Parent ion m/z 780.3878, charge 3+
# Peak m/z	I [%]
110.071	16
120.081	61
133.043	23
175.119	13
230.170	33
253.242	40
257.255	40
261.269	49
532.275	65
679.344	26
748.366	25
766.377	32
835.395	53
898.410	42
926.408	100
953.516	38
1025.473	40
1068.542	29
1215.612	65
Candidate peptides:
1. (tmt)-GMNFSC(cam)VVFDTAPTGHTLR - 0.99
Molecular formula: C99[13C]4H160N27[15N]O30S2
Mass error: +0.6 ppm
Intensity explained: 77%
Backbone bonds with an ion: 9 of 18
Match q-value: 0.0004
Source protein: ATPase ASNA1 homolog (MGAL_10B034514, A0A8B6GEY3)
Location: 146-164
Organism: Mytilus galloprovincialis
Measured neutral mass: 2338.142 Da
Order not shown by the fragments: G1-N3, T11-L18
Identified fragments:
ion	m/z
Imm-H	110.071
Imm-F	120.081
Imm-C(cam)	133.043
y1	175.119
intact tag	230.170
b3	532.275
b4	679.344
b5-H2O	748.366
b5	766.377
a6	898.410
b6	926.408
y9	953.516
b7	1025.473
y10	1068.542
y11	1215.612

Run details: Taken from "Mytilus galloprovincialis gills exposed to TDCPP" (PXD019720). The sample under study is from Mytilus galloprovincialis. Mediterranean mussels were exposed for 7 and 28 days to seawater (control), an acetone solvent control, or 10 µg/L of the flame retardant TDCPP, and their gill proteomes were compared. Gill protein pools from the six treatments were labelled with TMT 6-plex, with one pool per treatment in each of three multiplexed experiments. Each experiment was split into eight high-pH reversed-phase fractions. The sample was digested using trypsin. For these measurements the instrument was LTQ Orbitrap Elite.